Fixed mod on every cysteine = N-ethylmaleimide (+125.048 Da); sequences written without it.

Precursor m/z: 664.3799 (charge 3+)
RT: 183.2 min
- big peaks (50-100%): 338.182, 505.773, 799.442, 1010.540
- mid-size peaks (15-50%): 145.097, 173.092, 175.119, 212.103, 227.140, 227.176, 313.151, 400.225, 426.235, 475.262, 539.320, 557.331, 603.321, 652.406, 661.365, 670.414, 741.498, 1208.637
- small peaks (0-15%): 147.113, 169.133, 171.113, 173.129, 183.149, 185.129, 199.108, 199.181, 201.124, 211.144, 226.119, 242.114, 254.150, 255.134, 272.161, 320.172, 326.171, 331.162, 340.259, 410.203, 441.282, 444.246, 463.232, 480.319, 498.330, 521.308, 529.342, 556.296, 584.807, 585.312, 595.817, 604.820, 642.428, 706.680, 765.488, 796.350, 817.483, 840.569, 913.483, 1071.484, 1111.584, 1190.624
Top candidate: TASALLLLPTPNPVQTQAR
Match confidence: 0.99
Mods: none | Molecular formula: C88H151N25O27 | Calculated monoisotopic mass: 1990.1211 Da | Precursor error: -1.6 ppm | Cleavages seen: 13 of 18 | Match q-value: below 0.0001 | Protein: Protein purity of essence (poe, Q9VLT5) | Protein positions: 2655-2673
Annotation: a2 145.097, internal PT-CO 171.113, b2 173.092, y1 175.119, internal LP-CO 183.149, internal AL 185.129, internal PT 199.108, internal LL-CO 199.181, internal LP 211.144, internal PN 212.103, internal LL 227.176, b3-H2O 242.114, internal SAL-H2O 254.150, internal SAL 272.161, b4-H2O 313.151, b4 331.162, internal LLL 340.259, y7^2 400.225, internal PTPN 410.203, b5-H2O 426.235, b5 444.246, y4 475.262, y9^2 505.773, b6-H2O 539.320, y10^2 556.296, b6 557.331, y5-H2O 585.312, y11-H2O^2 595.817, y5 603.321, y11^2 604.820, b7-H2O 652.406, y12^2 661.365, b7 670.414, b8-H2O 765.488, y7 799.442, y8 913.483, y9 1010.540, y10 1111.584, y11-H2O 1190.624, y11 1208.637

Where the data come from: The sample is from Drosophila melanogaster. The sample: strain: S2R+; material: cells; genotype: control knockdown (lacZ dsRNA). For digestion, trypsin was used. Acquired on Q Exactive Plus with HCD.